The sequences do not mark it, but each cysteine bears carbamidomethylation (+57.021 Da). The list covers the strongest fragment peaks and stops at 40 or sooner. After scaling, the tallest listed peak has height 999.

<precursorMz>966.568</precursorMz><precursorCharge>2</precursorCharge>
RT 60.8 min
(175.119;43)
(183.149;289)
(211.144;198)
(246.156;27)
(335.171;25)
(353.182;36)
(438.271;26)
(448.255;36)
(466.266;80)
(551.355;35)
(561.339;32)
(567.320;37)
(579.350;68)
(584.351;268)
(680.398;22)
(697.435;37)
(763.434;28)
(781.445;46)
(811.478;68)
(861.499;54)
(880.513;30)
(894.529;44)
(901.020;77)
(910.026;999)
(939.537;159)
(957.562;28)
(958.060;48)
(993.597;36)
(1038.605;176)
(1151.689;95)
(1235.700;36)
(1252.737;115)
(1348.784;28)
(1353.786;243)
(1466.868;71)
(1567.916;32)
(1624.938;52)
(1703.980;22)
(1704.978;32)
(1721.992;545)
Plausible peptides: {"LPPGTITTLVQNIPQLAR": "99%"}
Modified residues: none
Molecular formula: C87H150N24O25
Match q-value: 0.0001
Species: Synechocystis sp.
Precursor neutral mass: 1931.121 Da
Stretches of unproven order: P14-L16
Marked peaks: 175.119 y1, 183.149 a2, 211.144 b2, 246.156 y2, 353.182 internal PPGT, 438.271 a5, 448.255 b5-H2O, 466.266 b5, 551.355 a6, 561.339 b6-H2O, 567.320 y5-NH3, 579.350 b6, 584.351 y5, 680.398 b7, 697.435 y6, 763.434 b8-H2O, 781.445 b8, 811.478 y7, 861.499 y16++, 894.529 b9, 901.020 y17-H2O++, 910.026 y17++, 939.537 y8, 957.562 parent-H2O++, 958.060 parent-NH3++, 993.597 b10, 1038.605 y9, 1151.689 y10, 1235.700 b12, 1252.737 y11, 1348.784 b13, 1353.786 y12, 1466.868 y13, 1567.916 y14, 1624.938 y15, 1703.980 y16-H2O, 1704.978 y16-NH3, 1721.992 y16

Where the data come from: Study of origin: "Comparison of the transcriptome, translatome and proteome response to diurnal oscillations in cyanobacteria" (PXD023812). The sample was obtained from Synechocystis sp. PCC 6803 substr. GT-I. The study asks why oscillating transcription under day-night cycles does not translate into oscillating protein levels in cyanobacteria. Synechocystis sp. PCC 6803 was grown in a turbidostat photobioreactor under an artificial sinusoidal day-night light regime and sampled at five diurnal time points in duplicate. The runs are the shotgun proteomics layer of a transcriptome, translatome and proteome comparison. Experimental condition: strain: PCC 6803 substrain GT-I; material: cells; medium: BG-11; setting: turbidostat photobioreactor, artificial day-night light regime, 7% CO2. Proteins were subjected to digestion with trypsin. MS instrument: Q Exactive HF | fragmentation: HCD.